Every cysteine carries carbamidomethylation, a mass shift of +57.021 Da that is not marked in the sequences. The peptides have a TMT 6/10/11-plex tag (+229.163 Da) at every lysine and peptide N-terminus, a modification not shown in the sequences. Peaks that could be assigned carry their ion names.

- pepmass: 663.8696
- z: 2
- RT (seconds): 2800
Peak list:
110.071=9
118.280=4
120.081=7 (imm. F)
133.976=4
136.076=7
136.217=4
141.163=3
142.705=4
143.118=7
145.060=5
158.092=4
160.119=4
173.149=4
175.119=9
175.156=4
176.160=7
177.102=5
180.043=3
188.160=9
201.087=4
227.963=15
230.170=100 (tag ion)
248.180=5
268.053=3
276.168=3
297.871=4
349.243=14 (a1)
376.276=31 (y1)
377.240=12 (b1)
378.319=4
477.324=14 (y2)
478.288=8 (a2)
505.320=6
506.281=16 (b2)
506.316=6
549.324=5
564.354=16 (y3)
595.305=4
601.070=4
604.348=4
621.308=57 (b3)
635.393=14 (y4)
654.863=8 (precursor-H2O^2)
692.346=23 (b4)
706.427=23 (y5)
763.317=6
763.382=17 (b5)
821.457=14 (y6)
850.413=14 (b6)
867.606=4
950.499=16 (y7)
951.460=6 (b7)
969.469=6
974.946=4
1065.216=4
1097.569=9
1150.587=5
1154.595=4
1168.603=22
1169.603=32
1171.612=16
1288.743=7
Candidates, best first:
#1 FEDAASTK [near certain]
Modifications: only the fixed ones
Chemical formula: C53[13C]8H97N11[15N]2O19
Calculated monoisotopic mass: 1325.7233 Da
Matched intensity: 59%
Organism: Drosophila melanogaster
Order not fixed by the main ion series: none

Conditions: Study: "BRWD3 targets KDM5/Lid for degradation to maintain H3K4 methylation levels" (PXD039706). In terms of species, the sample is from Drosophila melanogaster. The protease used was trypsin. Spectra were acquired by HCD fragmentation; the instrument was Orbitrap Fusion.